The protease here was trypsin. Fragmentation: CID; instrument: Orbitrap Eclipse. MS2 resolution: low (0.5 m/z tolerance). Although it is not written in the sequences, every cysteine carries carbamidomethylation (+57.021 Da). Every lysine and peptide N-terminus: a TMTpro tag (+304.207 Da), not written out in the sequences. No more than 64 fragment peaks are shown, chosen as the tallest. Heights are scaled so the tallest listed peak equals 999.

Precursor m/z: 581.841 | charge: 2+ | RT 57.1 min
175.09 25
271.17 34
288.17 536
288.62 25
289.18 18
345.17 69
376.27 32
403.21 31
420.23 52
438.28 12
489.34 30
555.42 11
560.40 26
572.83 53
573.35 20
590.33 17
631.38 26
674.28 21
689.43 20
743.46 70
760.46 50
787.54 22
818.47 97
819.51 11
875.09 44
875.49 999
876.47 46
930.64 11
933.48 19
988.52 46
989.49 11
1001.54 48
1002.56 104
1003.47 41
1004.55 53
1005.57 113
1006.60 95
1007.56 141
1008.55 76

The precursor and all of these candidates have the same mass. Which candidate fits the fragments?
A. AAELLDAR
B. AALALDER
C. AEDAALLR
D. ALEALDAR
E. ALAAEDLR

Answer: E
The b and y ion matches total 5 for A, 6 for B, 6 for C, 7 for D and 12 for E.

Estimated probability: 0.99
Marked peaks: 175.09 (y1) | 288.17 (y2) | 403.21 (y3) | 674.28 (y6) | 787.54 (y7) | 376.27 (b1) | 489.34 (b2) | 560.40 (b3) | 631.38 (b4) | 760.46 (b5) | 875.49 (b6) | 988.52 (b7) | 271.17 (y2-NH3) | 743.46 (b5-NH3) | 572.83 (precursor-H2O 2+) | 876.47 (b6 13C) | 989.49 (b7 13C)